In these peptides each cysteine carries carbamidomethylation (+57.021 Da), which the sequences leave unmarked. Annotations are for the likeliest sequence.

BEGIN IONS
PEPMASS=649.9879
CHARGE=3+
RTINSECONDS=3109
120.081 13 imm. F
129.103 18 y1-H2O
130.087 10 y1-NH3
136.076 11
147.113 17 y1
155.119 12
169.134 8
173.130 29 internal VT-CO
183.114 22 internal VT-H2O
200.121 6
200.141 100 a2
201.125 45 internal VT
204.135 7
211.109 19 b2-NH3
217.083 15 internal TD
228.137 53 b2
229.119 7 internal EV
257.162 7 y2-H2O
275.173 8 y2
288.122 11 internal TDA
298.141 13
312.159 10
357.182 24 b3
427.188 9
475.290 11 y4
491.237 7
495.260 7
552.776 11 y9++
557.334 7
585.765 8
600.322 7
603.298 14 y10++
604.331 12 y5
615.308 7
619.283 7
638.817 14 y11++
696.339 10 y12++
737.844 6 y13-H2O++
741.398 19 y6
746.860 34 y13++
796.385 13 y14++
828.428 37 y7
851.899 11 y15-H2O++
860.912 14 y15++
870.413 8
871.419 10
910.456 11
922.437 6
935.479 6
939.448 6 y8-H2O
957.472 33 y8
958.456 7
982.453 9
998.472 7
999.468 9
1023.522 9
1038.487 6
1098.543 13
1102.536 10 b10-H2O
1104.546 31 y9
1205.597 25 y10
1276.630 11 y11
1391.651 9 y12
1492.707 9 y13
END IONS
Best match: NLEVTDATFESHESLQK
ID confidence: 0.99
Alternatives: -
Modifications: none | Monoisotopic mass: 1946.9222 Da | Precursor error: +10.1 ppm | Bonds covered: 14 of 16 | Neutral mass: 1946.942 Da

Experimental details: Proteins were cut into peptides with trypsin. Recorded with HCD fragmentation (instrument: Orbitrap Fusion Lumos).